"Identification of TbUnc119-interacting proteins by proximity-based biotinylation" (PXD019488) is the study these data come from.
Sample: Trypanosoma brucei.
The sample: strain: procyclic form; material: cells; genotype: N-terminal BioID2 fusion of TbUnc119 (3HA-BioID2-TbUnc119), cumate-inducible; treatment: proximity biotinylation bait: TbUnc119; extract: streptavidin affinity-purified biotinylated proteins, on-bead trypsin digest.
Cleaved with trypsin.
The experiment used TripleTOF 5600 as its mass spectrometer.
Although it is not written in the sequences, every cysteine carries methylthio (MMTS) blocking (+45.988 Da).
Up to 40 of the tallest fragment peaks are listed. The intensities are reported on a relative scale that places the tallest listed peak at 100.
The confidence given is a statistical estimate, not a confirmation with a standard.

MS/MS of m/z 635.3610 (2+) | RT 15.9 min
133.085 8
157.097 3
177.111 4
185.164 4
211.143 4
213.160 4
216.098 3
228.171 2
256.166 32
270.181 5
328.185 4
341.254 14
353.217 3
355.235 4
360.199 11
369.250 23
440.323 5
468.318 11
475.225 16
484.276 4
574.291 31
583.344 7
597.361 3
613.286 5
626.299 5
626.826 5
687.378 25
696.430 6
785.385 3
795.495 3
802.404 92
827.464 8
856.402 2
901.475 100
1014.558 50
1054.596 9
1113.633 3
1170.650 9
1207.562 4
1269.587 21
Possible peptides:
- VGVIVDIVDANR | high
Modified residues: none
Explained intensity: 83%
Bond coverage: 9 of 11
Protein match: Large ribosomal subunit protein eL14 (P55842)
Location: 24-35
Stretches of unproven order: A10-R12
Ions assigned: 157.10 b2 | 185.16 internal-VI-28 | 213.16 internal-VI | 228.17 a3 | 256.17 b3 | 270.18 internal-GVI | 328.19 internal-IVD | 341.25 a4 | 360.20 y3 | 369.25 b4 | 440.32 a5 | 468.32 b5 | 475.23 y4 | 574.29 y5 | 583.34 b6 | 687.38 y6 | 696.43 b7 | 785.39 y7-17 | 795.50 b8 | 802.40 y7 | 901.48 y8 | 1014.56 y9 | 1113.63 y10 | 1170.65 y11